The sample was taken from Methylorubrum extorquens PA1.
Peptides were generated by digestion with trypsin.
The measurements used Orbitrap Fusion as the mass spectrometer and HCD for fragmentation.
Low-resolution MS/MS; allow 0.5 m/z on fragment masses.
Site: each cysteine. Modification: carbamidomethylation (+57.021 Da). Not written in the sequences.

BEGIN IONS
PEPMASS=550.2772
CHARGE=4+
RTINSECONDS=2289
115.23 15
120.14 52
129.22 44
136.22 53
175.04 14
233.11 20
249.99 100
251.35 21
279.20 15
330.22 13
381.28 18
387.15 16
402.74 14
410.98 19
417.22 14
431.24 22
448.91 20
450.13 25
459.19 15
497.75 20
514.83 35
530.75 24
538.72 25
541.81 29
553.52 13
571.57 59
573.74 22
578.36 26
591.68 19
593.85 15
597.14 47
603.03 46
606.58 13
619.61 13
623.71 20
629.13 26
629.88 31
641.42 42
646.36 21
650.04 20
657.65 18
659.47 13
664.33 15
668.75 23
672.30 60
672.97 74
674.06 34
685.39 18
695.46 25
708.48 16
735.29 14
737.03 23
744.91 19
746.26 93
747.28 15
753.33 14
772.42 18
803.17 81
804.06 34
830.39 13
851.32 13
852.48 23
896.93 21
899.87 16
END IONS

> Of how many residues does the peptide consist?
Residues: 19.

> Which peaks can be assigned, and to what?
y(4) at 417.22, y(6) at 659.47, y(6) 2+ at 330.22, y(7) at 772.42, y(9) 2+ at 514.83, y(10) 2+ at 571.57, y(11) 2+ at 629.13, y(12) 2+ at 672.30, y(13) 2+ at 746.26, y(14) 2+ at 803.17, y(16) 3+ at 603.03, b(11) 2+ at 650.04, y(1)-H2O at 129.22, a(2) at 249.99, imm F at 120.14, imm Y at 136.22

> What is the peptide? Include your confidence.
NYDSNNFSDLKQINKGNVK
ID confidence: high, 99%